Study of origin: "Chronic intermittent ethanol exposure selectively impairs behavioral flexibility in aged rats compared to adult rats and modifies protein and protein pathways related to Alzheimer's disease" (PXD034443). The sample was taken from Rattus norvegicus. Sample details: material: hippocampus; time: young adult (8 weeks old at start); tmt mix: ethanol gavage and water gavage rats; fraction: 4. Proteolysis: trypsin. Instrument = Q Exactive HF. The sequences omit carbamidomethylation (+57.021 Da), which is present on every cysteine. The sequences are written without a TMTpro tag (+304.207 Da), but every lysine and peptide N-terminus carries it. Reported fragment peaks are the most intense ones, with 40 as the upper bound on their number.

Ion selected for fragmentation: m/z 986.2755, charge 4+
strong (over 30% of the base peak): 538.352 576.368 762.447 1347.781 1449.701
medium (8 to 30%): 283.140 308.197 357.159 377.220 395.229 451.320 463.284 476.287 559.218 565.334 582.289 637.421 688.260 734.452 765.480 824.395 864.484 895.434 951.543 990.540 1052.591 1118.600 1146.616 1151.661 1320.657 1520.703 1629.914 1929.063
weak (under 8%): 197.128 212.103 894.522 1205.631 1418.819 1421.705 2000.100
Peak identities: y_1 = 451.320 | y_2 = 538.352 | y_3 = 637.421 | y_4 = 765.480 | y_5 = 894.522 | y_6 = 951.543 | y_7 = 1052.591 | y_8 = 1151.661 | y_10 = 1347.781 | y_11 = 1418.819 | y_13 = 1629.914 | y_16 = 1929.063 | y_17 = 2000.100 | b_2 = 463.284 | b_3 = 576.368 | b_4 = 762.447 | b_6 = 990.540 | b_7 = 1118.600 | b_8 = 1205.631 | b_9 = 1320.657 | b_10 = 1449.701 | a_4 = 734.452 | a_10 = 1421.705 | int(PV) = 197.128 | int(PN) = 212.103 | int(PNA) = 283.140 | int(PPL) = 308.197 | int(PMQ) = 357.159 | int(PPLS) = 395.229 | int(PMQSD) = 559.218 | int(PPLSVA) = 565.334 | int(PTTPNA) = 582.289 | int(PMQSDE) = 688.260
Rank 1: SALWPMQSDEPPLSVAPTTPNAPVVTGEQVSK (prob. 0.99)
Modifications: only the fixed ones | Chemical formula: C163[13C]14H283N39[15N]4O55S | Precursor error: -0.3 ppm | Bond coverage: 21 of 31 | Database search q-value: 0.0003 | Precursor neutral mass: 3941.073 Da | Residues the ladder does not order: S1-A2, P5-M6, P11-V15, P17-T19, P20-N21, P23-V24